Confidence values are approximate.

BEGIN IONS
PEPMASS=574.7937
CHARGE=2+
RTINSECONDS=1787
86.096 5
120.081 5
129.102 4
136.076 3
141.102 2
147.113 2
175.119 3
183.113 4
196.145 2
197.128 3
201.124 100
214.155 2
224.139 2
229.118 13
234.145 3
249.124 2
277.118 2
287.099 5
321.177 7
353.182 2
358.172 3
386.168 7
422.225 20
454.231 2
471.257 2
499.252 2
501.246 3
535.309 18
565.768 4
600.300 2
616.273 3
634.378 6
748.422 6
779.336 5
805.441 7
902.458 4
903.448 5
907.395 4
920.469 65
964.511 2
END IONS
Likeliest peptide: DLN(+0.98)GNVITSSK [very high]
Chemical formula: C47H81N13O20
Monoisotopic mass: 1147.5721 Da
Precursor mass error: +0.7 ppm
Share of listed intensity explained: 81%
Bonds covered: 9 of 10
Observed mass: 1147.573 Da
Order not shown by the fragments: D1-L2
Assigned peaks: a2 at 201.124, y9 at 920.469, y4 at 422.225, y5 at 535.309, b2 at 229.118, y8 at 805.441, y3 at 321.177, internal N(+0.98)GNV at 386.168, y6 at 634.378, y7 at 748.422, L/I immonium at 86.096, y9-NH3 at 903.448, internal N(+0.98)GN at 287.099, y9-H2O at 902.458, y1-H2O at 129.102, y2 at 234.145, y1 at 147.113

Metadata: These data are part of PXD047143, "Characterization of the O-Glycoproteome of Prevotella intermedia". Organism: Prevotella intermedia ATCC 25611 = DSM 20706. The sample: strain: ATCC 25611. Digest: trypsin. Acquired on Orbitrap Fusion Lumos.